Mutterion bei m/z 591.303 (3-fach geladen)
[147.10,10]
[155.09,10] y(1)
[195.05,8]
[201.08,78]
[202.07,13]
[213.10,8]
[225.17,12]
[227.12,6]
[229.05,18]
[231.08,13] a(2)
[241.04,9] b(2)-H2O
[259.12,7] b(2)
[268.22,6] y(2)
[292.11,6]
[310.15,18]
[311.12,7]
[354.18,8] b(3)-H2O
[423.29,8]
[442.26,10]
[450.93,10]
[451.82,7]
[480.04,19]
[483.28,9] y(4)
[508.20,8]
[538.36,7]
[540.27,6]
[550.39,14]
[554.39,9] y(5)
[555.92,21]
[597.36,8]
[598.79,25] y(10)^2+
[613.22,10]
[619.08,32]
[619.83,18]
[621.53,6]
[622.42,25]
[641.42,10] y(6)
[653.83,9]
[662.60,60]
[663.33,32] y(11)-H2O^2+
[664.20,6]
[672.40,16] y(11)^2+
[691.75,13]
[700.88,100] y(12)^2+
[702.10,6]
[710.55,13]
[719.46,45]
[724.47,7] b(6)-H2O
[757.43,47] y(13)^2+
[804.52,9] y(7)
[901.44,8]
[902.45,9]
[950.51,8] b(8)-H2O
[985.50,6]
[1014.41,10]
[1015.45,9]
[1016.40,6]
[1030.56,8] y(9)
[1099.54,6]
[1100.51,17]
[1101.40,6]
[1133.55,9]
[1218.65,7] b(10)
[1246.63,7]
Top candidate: EELGFR(+10)PEYSASQLK(+8) [99%]
Modifications: a heavy SILAC label on R6 and a heavy SILAC label on K15
Elemental formula: C66[13C]12H120N14[15N]6O26
Calculated mass: 1770.8907 Da
Explained intensity: 35%
From protein: Poly [ADP-ribose] polymerase 1 (PARP1, P09874)
Species: Homo sapiens
Observed mass: 1770.887 Da

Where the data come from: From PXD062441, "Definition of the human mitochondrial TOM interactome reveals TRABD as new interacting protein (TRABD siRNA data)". Taxonomy: Homo sapiens. Protease used: trypsin. Acquired on Orbitrap Ascend with HCD. Fragments were measured at unit resolution, so match them within 0.5 m/z.